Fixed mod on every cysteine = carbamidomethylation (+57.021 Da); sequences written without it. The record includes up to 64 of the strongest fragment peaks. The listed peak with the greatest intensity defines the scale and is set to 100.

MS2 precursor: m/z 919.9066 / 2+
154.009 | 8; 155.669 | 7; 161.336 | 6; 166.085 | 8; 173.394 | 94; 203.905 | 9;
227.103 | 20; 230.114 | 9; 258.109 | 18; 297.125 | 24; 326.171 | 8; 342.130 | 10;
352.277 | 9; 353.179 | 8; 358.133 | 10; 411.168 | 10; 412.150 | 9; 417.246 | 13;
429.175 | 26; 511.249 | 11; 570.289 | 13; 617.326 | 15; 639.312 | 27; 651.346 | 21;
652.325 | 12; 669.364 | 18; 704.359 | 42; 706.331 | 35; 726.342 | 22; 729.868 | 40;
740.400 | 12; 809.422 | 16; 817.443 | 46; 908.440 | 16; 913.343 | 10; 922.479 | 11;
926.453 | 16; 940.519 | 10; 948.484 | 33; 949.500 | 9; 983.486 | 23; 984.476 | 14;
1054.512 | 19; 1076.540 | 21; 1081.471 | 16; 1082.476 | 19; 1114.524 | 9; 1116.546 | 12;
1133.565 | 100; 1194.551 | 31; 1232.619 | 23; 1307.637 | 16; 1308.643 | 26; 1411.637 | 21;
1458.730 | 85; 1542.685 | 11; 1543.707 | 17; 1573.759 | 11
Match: AGQGDPLSSLGAGDQGMMF (confident)
PTMs: none | Elemental formula: C76H119N21O28S2 | Theoretical neutral mass: 1837.7975 Da | Error: +0.6 ppm | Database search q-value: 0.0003 | Measured neutral mass: 1837.799 Da | Residues the ladder does not order: A1-D5, P6-L7, S9-L10, G13-G16
Matched peaks:
166.085 → y1
297.125 → y2
326.171 → internal DPL
358.133 → internal GQGD
411.168 → b5-H2O
412.150 → b5-NH3
429.175 → b5
639.312 → b7
726.342 → b8
908.440 → b10-H2O
913.343 → y9
926.453 → b10
983.486 → b11
1054.512 → b12
1411.637 → b16
1542.685 → b17

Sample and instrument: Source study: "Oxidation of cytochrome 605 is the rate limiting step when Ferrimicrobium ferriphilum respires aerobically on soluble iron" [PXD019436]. The sample analysed here came from Ferrimicrobium acidiphilum DSM 19497. Sample details: run type: fraction series; strain: DSM 19497; material: cells; fraction: basic reverse phase fraction 09. The digestion used trypsin. The measurements used Orbitrap Fusion as the mass spectrometer and HCD for fragmentation.